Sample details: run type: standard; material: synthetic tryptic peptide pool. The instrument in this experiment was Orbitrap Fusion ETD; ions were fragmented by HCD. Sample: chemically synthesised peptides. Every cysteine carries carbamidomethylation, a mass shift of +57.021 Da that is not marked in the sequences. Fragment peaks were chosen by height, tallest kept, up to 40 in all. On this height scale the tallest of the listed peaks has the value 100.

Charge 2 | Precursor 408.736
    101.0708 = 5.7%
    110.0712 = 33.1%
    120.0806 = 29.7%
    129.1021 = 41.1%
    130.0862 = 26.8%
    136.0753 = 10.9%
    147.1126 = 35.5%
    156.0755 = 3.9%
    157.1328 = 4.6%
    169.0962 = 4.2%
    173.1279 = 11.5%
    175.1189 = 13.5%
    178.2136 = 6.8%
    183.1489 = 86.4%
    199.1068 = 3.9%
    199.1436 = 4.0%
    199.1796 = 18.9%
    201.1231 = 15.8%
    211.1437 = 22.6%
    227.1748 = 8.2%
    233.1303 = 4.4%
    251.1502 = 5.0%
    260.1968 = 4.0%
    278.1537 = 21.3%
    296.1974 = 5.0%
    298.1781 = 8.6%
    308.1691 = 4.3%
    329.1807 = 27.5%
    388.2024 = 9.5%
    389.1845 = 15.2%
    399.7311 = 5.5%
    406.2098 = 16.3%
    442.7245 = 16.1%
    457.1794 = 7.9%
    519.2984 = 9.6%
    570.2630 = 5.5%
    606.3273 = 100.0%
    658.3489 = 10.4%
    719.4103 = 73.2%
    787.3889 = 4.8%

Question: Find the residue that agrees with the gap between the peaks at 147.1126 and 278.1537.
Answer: The gap comes to 131.0411. The residue that fits is methionine (M), residue mass 131.0405.

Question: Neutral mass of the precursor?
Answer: The calculation (m/z − 1.00728) × 2 returns 815.457 Da.

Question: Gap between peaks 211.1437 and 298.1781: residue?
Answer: A difference of 87.0344 is observed; it matches serine (S), residue mass 87.0320.

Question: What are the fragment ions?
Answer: y1+ (147.1126), y2+ (278.1537), y3+ (406.2098), y4+ (519.2984), y5+ (606.3273), y6+ (719.4103), b2+ (211.1437), b3+ (298.1781), y1-H2O+ (129.1021), y1-NH3+ (130.0862), y3-H2O+ (388.2024), y3-NH3+ (389.1845), a2+ (183.1489), parent-H2O++ (399.7311), int LS-CO (173.1279), int LS (201.1231), int SIQ (329.1807), immonium Q (101.0708)

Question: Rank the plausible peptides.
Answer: PLSIQMK, probability 0.98

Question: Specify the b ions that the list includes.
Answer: b2 and b3.